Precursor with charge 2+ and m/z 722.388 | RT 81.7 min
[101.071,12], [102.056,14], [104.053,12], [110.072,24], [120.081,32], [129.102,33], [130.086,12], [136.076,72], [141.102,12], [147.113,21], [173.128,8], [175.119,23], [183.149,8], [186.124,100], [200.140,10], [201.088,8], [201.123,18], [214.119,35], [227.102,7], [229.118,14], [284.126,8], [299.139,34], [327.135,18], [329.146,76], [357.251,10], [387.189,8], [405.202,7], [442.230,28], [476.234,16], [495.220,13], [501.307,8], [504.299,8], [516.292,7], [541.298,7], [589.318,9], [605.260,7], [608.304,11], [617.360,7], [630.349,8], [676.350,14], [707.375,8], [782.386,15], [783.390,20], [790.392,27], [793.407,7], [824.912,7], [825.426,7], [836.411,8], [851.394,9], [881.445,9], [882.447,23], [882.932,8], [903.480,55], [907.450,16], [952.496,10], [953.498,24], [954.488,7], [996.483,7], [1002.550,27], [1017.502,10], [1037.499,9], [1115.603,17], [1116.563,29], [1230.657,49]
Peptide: [Carbamidomethyl]-GVDLVLNSLAEEK
Confidence: 65%
Other possibilities: something else [35%]
Neutral mass: 1442.761 Da
Peak labels:
[101.071,12] <unknown>, [102.056,14] <imm(E)>, [104.053,12] <unknown>, [110.072,24] <unknown>, [120.081,32] <unknown>, [129.102,33] <y1-H2O>, [130.086,12] <y1-NH3>, [136.076,72] <unknown>, [141.102,12] <unknown>, [147.113,21] <y1>, [173.128,8] <SL-CO internal>, [175.119,23] <unknown>, [183.149,8] <unknown>, [186.124,100] <a2>, [200.140,10] <unknown>, [201.088,8] <AE internal>, [201.123,18] <SL internal>, [214.119,35] <b2>, [227.102,7] <unknown>, [229.118,14] <DL internal>, [284.126,8] <unknown>, [299.139,34] <unknown>, [327.135,18] <unknown>, [329.146,76] <b3>, [357.251,10] <unknown>, [387.189,8] <y3-H2O>, [405.202,7] <y3>, [442.230,28] <b4>, [476.234,16] <y4>, [495.220,13] <unknown>, [501.307,8] <unknown>, [504.299,8] <unknown>, [516.292,7] <unknown>, [541.298,7] <b5>, [589.318,9] <y5>, [605.260,7] <unknown>, [608.304,11] <unknown>, [617.360,7] <unknown>, [630.349,8] <unknown>, [676.350,14] <y6>, [707.375,8] <unknown>, [782.386,15] <unknown>, [783.390,20] <unknown>, [790.392,27] <y7>, [793.407,7] <unknown>, [824.912,7] <unknown>, [825.426,7] <unknown>, [836.411,8] <unknown>, [851.394,9] <unknown>, [881.445,9] <unknown>, [882.447,23] <unknown>, [882.932,8] <unknown>, [903.480,55] <y8>, [907.450,16] <unknown>, [952.496,10] <unknown>, [953.498,24] <unknown>, [954.488,7] <unknown>, [996.483,7] <unknown>, [1002.550,27] <y9>, [1017.502,10] <unknown>, [1037.499,9] <unknown>, [1115.603,17] <unknown>, [1116.563,29] <unknown>, [1230.657,49] <y11>

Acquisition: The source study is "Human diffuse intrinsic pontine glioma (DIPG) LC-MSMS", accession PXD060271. Sample organism: Homo sapiens. Enzymatic digestion was performed using trypsin. Fragmentation: HCD; instrument: Q Exactive HF.